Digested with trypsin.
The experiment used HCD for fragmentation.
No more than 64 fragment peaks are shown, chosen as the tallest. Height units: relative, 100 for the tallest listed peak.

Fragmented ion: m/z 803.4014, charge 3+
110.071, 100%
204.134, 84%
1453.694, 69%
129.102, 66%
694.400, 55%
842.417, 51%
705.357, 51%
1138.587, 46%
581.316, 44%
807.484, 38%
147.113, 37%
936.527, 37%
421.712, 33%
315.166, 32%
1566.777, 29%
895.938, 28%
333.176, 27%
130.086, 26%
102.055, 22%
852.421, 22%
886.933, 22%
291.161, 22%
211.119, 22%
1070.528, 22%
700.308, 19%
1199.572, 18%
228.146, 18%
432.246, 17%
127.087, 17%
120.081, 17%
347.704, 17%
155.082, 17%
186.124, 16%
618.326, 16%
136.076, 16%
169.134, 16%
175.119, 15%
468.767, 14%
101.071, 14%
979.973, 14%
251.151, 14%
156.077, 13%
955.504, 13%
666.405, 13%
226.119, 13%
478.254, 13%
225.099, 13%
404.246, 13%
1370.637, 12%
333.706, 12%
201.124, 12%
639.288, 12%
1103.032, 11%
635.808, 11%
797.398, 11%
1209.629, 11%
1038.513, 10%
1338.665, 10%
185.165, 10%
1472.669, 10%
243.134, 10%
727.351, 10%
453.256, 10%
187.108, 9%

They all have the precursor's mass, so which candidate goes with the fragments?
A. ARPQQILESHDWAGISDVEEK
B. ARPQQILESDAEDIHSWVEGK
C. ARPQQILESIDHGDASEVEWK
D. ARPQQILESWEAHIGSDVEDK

Answer: B
Per candidate, the matched b and y ions number 12 for A, 34 for B, 13 for C and 17 for D.

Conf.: 99%
Marked peaks:
- 101.071: imm. Q
- 102.055: imm. E
- 110.071: imm. H
- 129.102: y1-H2O+
- 130.086: y1-NH3+
- 147.113: y1+
- 186.124: y2-H2O+
- 187.108: y2-NH3+
- 204.134: y2+
- 211.119: b2-NH3+
- 225.099: int. HS
- 226.119: int. PQ
- 228.146: b2+
- 243.134: int. LE
- 251.151: int. IH
- 291.161: b5++
- 315.166: y3-H2O+
- 333.176: y3+
- 347.704: b6++
- 404.246: b7++
- 421.712: y7++
- 432.246: y4+
- 453.256: b4+
- 468.767: b8++
- 478.254: y8++
- 581.316: b5+
- 618.326: y5+
- 635.808: y11++
- 666.405: a6+
- 694.400: b6+
- 705.357: y6+
- 727.351: b13++
- 797.398: precursor-H2O+++
- 807.484: b7+
- 842.417: y7+
- 852.421: b15++
- 886.933: b16-H2O++
- 895.938: b16++
- 936.527: b8+
- 955.504: y8+
- 979.973: b17-H2O++
- 1038.513: b18++
- 1070.528: y9+
- 1103.032: b19++
- 1138.587: b10+
- 1199.572: y10+
- 1209.629: b11+
- 1338.665: b12+
- 1453.694: b13+
- 1472.669: y13+
- 1566.777: b14+